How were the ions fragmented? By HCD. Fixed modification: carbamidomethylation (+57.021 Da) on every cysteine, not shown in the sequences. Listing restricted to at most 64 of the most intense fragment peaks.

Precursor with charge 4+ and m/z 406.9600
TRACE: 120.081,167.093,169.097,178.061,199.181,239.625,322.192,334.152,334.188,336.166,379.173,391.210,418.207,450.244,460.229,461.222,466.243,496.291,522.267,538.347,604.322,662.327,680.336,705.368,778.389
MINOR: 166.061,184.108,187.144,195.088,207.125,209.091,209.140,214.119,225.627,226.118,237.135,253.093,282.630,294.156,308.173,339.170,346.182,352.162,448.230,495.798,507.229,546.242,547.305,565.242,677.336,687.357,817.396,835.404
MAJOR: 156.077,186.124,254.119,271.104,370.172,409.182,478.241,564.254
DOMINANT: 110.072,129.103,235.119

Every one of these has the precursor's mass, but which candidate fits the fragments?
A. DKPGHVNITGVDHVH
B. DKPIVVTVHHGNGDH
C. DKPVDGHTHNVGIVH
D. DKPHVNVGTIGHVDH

D, which is DKPHVNVGTIGHVDH.

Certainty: 98%
Peak labels: {"110.072": "imm. H", "156.077": "y1", "167.093": "internal GH-CO", "186.124": "internal VN-CO", "195.088": "internal GH", "207.125": "internal PH-CO", "209.140": "internal HV-CO", "214.119": "internal VN", "226.118": "b2-H2O", "235.119": "internal PH", "237.135": "internal HV", "239.625": "b4++", "253.093": "y2-H2O", "254.119": "y4++", "271.104": "y2", "282.630": "y5++", "294.156": "internal GHV", "308.173": "internal IGH", "334.188": "internal PHV", "339.170": "y6++", "346.182": "b6++", "352.162": "y3-H2O", "370.172": "y3", "409.182": "internal GHVD", "418.207": "y8++", "448.230": "internal PHVN", "450.244": "a4", "460.229": "b4-H2O", "478.241": "b4", "507.229": "y4", "546.242": "y5-H2O", "564.254": "y5", "604.322": "internal PHVNVG", "677.336": "y6", "778.389": "y7", "817.396": "y8-H2O", "835.404": "y8"}